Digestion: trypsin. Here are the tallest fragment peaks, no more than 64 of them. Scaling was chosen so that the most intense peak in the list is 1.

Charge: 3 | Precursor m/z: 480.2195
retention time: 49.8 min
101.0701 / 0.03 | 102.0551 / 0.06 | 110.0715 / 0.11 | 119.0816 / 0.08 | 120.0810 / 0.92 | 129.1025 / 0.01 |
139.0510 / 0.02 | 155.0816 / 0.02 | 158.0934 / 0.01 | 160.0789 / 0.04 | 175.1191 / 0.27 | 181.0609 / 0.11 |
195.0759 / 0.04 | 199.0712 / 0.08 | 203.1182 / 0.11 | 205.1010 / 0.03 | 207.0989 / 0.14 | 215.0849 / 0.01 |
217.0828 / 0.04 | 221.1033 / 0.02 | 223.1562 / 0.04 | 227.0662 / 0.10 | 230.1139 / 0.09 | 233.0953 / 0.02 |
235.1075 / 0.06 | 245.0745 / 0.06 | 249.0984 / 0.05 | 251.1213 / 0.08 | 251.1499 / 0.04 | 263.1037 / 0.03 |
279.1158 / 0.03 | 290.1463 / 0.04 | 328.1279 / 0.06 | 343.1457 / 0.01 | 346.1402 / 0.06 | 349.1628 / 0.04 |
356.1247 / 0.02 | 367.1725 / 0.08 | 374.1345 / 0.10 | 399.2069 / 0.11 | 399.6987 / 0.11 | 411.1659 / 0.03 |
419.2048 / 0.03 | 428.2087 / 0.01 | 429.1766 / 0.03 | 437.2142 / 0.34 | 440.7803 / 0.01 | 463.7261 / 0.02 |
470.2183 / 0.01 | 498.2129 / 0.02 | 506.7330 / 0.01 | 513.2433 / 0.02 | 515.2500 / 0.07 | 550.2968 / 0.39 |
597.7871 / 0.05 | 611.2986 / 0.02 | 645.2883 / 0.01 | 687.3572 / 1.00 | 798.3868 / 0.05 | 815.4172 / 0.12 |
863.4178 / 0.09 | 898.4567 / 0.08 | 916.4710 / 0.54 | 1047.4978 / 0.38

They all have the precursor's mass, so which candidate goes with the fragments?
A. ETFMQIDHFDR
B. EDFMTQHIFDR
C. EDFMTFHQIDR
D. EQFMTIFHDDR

B
Ion types: b and y; matched: 3 for A, 10 for B, 7 for C and 2 for D.

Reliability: 0.99
Annotation: 175.1191 [y1] | 290.1463 [y2] | 437.2142 [y3] | 550.2968 [y4] | 687.3572 [y5] | 815.4172 [y6] | 916.4710 [y7] | 1047.4978 [y8] | 597.7871 [y9(2+)] | 245.0745 [b2] | 158.0934 [y1-NH3] | 419.2048 [y3-H2O] | 798.3868 [y6-NH3] | 399.2069 [y6-H2O(2+)] | 399.6987 [y6-NH3(2+)] | 898.4567 [y7-H2O] | 515.2500 [y8-H2O(2+)] | 227.0662 [b2-H2O] | 374.1345 [b3-H2O] | 102.0551 [a1] | 217.0828 [a2] | 205.1010 [internal-MT-CO] | 215.0849 [internal-MT-H2O] | 223.1562 [internal-HI-CO] | 230.1139 [internal-TQ] | 233.0953 [internal-MT] | 235.1075 [internal-DF-CO] | 251.1213 [internal-FM-CO] | 251.1499 [internal-HI] | 263.1037 [internal-DF] | 279.1158 [internal-FM] | 349.1628 [internal-TQH-H2O] | 367.1725 [internal-TQH] | 498.2129 [internal-MTQH] | 513.2433 [internal-HIFD] | 101.0701 [Imm-Q] | 110.0715 [Imm-H] | 120.0810 [Imm-F]